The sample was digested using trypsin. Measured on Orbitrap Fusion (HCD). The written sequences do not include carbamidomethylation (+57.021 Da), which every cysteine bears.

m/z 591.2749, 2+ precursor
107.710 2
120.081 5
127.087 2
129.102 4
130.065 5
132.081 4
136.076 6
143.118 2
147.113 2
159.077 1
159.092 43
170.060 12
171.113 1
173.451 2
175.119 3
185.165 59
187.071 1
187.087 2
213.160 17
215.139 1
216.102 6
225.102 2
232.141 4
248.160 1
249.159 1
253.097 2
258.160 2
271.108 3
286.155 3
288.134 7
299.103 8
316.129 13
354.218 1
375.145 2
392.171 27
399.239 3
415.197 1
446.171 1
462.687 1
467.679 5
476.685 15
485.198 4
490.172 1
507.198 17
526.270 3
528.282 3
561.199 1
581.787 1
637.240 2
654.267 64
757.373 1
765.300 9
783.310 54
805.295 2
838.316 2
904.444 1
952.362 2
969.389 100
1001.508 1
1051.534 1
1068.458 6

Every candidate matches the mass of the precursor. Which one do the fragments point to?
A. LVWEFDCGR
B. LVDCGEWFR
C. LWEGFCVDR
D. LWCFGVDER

A fits best. Tally of matched b and y ions: 12 for A, 5 for B, 2 for C and 2 for D.

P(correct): 0.99
Assignments:
F immonium 120.081
W immonium 159.092
y1 175.119
a2 185.165
b2 213.160
y2 232.141
int. VW-CO 258.160
int. VW 286.155
int. WE-CO 288.134
int. WE 316.129
y3-NH3 375.145
y3 392.171
b3 399.239
int. VWE 415.197
y7-NH3^2+ 476.685
y7^2+ 485.198
y4-NH3 490.172
y4 507.198
b4 528.282
y5-NH3 637.240
y5 654.267
y6-H2O 765.300
y6 783.310
y7-NH3 952.362
y7 969.389
y8 1068.458